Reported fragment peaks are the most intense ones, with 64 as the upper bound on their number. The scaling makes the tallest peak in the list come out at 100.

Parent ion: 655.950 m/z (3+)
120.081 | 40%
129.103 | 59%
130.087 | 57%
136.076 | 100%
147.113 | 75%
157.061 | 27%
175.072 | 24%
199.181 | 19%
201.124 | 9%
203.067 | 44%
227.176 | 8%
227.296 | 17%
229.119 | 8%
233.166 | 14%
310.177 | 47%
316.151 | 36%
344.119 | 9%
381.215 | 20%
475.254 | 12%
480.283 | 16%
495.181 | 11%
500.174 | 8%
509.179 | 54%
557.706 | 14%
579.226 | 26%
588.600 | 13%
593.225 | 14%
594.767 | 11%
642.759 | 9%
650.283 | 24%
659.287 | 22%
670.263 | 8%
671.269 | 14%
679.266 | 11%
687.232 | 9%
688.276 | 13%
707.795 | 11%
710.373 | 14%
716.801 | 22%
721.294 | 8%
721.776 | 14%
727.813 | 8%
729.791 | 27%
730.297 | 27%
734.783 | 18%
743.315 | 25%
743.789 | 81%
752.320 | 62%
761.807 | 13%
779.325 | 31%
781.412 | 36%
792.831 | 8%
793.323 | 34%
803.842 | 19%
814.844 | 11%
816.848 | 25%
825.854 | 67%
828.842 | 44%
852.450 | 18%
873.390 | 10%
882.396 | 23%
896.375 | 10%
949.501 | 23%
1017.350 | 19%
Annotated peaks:
120.08 imm. F
129.10 y1-H2O
130.09 y1-NH3
136.08 imm. Y
147.11 y1
175.07 a2
201.12 internal-DL-CO
203.07 b2
229.12 internal-DL
310.18 y2
316.15 b3
381.22 y3
475.25 y9^2
480.28 y4
588.60 y16^3
650.28 precursor-NH3^3
687.23 b6
707.80 y13-H2O^2
710.37 y6
716.80 y13^2
743.32 y14-H2O^2
752.32 y14^2
781.41 y7
816.85 y15-H2O^2
825.85 y15^2
852.45 y8
873.39 y16-H2O^2
882.40 y16^2
949.50 y9
1017.35 b9
Rank 1: SDLFADESNPAATEVAYK + a calcium ion in place of two protons (+37.947 Da) (site open) 90%
Observed mass: 1964.828 Da

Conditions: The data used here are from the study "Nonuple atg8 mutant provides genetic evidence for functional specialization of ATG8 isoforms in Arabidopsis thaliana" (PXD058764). Species of origin: Arabidopsis thaliana. Sample conditions: strain: Col-0; material: seedlings, 7-day-old; extract: streptavidin pull-down of biotinylated proteins, on-bead trypsin digest. Proteolysis was carried out with trypsin. Instrument = Orbitrap Exploris 480; fragmentation = HCD.